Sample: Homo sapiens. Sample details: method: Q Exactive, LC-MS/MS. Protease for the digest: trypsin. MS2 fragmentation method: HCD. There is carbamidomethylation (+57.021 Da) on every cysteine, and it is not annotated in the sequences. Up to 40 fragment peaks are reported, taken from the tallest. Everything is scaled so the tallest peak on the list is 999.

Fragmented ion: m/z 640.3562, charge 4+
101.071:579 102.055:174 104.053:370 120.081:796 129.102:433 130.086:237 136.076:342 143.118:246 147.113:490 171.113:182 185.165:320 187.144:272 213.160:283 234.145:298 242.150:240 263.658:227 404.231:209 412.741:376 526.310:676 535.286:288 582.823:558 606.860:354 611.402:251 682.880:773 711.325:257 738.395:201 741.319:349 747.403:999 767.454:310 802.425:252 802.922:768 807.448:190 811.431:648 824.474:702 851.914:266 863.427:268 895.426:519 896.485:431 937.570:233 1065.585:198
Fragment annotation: y1+ +K = 147.113; y2+ +S = 234.145; y11++ = 582.823; y13++ +SL = 682.880; y14++ +E = 747.403; y15++ +Q = 811.431; y17++ +GL = 896.485; b4+ = 526.310; b4++ = 263.658; b6+ +IQ = 767.454; b7+ +G = 824.474; b7++ = 412.741; y1-H2O+ = 129.102; y1-NH3+ = 130.086; y5-H2O+ = 535.286; y14-H2O++ = 738.395; y15-H2O++ = 802.425; y15-NH3++ = 802.922; b7-NH3+ = 807.448; b7-NH3++ = 404.231; a1+ = 101.071; GL-CO internal = 143.118; GL internal = 171.113; LQ internal = 242.150; E immonium = 102.055; F immonium = 120.081
Suggested sequence: QRLQIQGLQESLGEGIRVATFSK
Reliability: 0.90
Modifications: none | Formula: C111H188N34O35 | Precursor error: -0.8 ppm | Protein match: Glycine N-acyltransferase-like protein 1 (GLYATL1, Q969I3) | Organism: Homo sapiens | Measured neutral mass: 2557.396 Da | Order not fixed by the main ion series: Q1-Q4, I5-Q6, S11-L12, G13-F21